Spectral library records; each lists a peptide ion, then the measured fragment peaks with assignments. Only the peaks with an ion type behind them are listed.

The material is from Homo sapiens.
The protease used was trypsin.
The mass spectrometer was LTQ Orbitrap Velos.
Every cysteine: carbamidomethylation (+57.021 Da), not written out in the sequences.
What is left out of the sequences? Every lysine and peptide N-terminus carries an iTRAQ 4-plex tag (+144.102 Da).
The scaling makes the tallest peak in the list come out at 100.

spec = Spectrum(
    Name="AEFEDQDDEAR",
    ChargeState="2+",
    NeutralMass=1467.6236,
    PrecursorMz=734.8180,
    peak_list={102.055: (7, "imm(E)"), 112.087: (9, "imm(R-NH3)"), 120.081: (11, "imm(F)"), 145.108: (50, "tag ion"), 157.108: (4, "y1-H2O"), 158.092: (32, "y1-NH3"), 175.119: (83, "y1"), 188.151: (43, "a1"), 201.087: (5, "int EA"), 216.146: (48, "b1"), 227.066: (11, "int ED-H2O"), 229.130: (20, "y2-NH3"), 231.061: (5, "int DD"), 244.093: (11, "int DQ"), 245.077: (14, "int ED"), 246.156: (100, "y2"), 249.123: (9, "int EF-CO"), 259.108: (4, "int EF-H2O"), 277.118: (8, "int EF"), 316.113: (4, "int DEA"), 317.194: (25, "a2"), 345.190: (42, "b2"), 357.187: (8, "y3-H2O"), 359.120: (6, "int DQD"), 375.199: (49, "y3"), 392.146: (4, "int FED"), 464.263: (21, "a3"), 473.198: (6, "y4-NH3"), 490.225: (50, "y4"), 492.259: (30, "b3"), 588.227: (4, "y5-NH3"), 593.306: (5, "a4"), 605.253: (7, "y5"), 621.301: (20, "b4"), 715.300: (9, "y6-H2O"), 716.287: (12, "y6-NH3"), 848.339: (11, "y7")}
)
Probability correct: 99%

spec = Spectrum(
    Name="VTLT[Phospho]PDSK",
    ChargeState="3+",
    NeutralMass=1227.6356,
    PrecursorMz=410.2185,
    peak_list={145.108: (15, "tag ion"), 185.092: (5, "int PD-CO"), 213.087: (10, "int PD"), 216.183: (7, "a1"), 244.178: (17, "b1"), 286.662: (15, "y4-H2O²⁺"), 291.215: (29, "y1"), 295.667: (21, "y4²⁺"), 327.215: (8, "b2-H2O"), 337.186: (3, "y5-H3PO4²⁺"), 345.226: (45, "b2"), 360.237: (9, "y2-H2O"), 377.561: (8, "prec-H3PO4³⁺"), 378.247: (100, "y2"), 430.315: (11, "a3"), 440.300: (6, "b3-H2O"), 458.309: (20, "b3"), 475.264: (33, "y3-H2O"), 493.274: (57, "y3"), 541.347: (51, "b4-H3PO4"), 572.316: (9, "y4-H2O"), 590.328: (14, "y4")}
)
Probability correct: 99%